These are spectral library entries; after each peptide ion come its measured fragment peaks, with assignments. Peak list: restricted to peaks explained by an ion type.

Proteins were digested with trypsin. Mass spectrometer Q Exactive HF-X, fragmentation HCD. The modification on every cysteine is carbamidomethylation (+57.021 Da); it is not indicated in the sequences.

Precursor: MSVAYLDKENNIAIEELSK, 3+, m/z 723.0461
104.05|46 (Imm-M)
129.10|27 (y1-H2O)
136.08|21 (Imm-Y)
147.11|18 (y1)
171.12|10 (internal-VA)
191.09|31 (a2)
201.07|34 (b2-H2O)
219.08|49 (b2)
234.15|29 (y2)
244.13|9 (internal-DK)
258.15|18 (internal-KE)
300.14|65 (b3-H2O)
318.15|31 (b3)
347.23|20 (y3)
372.18|9 (internal-IEE)
389.19|15 (b4)
443.22|11 (internal-AIEE)
476.28|19 (y4)
605.32|33 (y5)
694.39|12 (y12++)
718.41|34 (y6)
751.90|15 (y13++)
789.45|100 (y7)
808.44|18 (y14++)
889.97|28 (y15++)
925.49|35 (y16++)
975.03|12 (y17++)
1018.55|17 (y18++)
1130.62|10 (y10)
1259.66|13 (y11)
1265.59|14 (b11)
Confidence: 99%

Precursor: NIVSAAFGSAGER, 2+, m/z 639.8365
175.12|10 (y1)
200.14|100 (a2)
228.14|60 (b2)
327.21|19 (b3)
576.28|23 (y6)
723.35|25 (y7)
794.39|23 (y8)
865.43|15 (y9)
952.46|77 (y10)
1051.53|57 (y11)
Confidence: 99%

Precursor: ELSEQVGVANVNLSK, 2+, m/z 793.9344
147.11|11 (y1)
199.07|11 (internal-SE-H2O)
215.14|28 (a2)
217.09|19 (internal-SE)
234.15|16 (y2)
243.14|17 (b2)
312.16|15 (b3-H2O)
345.15|26 (internal-SEQ)
441.20|11 (b4-H2O)
461.28|17 (y4)
569.26|10 (b5-H2O)
674.39|15 (y6)
745.43|40 (y7)
785.42|35 (parent-NH3++)
844.50|11 (y8)
901.52|100 (y9)
1000.59|34 (y10)
1111.62|11 (y11-NH3)
1128.65|12 (y11)
Confidence: 99%